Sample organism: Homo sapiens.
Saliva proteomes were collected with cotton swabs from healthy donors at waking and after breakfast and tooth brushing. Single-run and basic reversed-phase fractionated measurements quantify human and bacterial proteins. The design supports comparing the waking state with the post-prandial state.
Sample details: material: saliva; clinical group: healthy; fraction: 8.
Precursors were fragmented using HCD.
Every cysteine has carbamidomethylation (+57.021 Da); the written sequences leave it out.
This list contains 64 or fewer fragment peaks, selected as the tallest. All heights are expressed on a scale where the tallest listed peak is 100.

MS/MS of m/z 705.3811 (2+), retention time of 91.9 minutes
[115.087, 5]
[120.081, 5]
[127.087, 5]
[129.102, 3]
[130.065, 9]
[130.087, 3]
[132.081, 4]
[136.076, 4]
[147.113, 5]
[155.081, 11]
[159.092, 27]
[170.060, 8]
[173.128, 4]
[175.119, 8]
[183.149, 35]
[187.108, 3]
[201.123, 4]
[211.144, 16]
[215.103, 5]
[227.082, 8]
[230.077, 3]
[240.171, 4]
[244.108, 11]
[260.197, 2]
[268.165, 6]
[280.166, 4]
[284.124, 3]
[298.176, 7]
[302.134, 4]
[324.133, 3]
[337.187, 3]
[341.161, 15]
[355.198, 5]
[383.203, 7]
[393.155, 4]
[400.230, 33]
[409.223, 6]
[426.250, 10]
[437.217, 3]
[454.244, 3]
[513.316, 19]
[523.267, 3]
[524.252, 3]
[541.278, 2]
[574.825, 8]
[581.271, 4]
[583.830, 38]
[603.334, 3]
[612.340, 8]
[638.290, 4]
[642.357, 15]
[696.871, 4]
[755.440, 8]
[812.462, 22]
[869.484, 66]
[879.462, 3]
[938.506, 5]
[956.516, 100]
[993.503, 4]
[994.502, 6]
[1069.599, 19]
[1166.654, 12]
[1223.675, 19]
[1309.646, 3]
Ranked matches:
  WGPLSGGLELPQR, 99%
Elemental formula: C64H100N18O18 | Calculated mass: 1408.7463 Da | Share of listed intensity explained: 82% | Taxon: Homo sapiens | Measured neutral mass: 1408.748 Da
Matched peaks:
127.09 internal-GP-CO
155.08 internal-GP
159.09 imm W
173.13 internal-LS-CO
175.12 y1
183.15 internal-PL-CO
201.12 internal-LS
211.14 internal-PL
244.11 b2
268.17 internal-GPL
280.17 internal-PLS-H2O
298.18 internal-PLS
341.16 b3
355.20 internal-GPLS
383.20 y3-NH3
400.23 y3
426.25 a4
454.24 b4
513.32 y4
523.27 b5-H2O
541.28 b5
574.83 y11-H2O^2+
583.83 y11^2+
603.33 y12-H2O^2+
612.34 y12^2+
642.36 y5
696.87 parent-NH3^2+
755.44 y6
812.46 y7
869.48 y8
938.51 y9-H2O
956.52 y9
1069.60 y10
1166.65 y11
1223.68 y12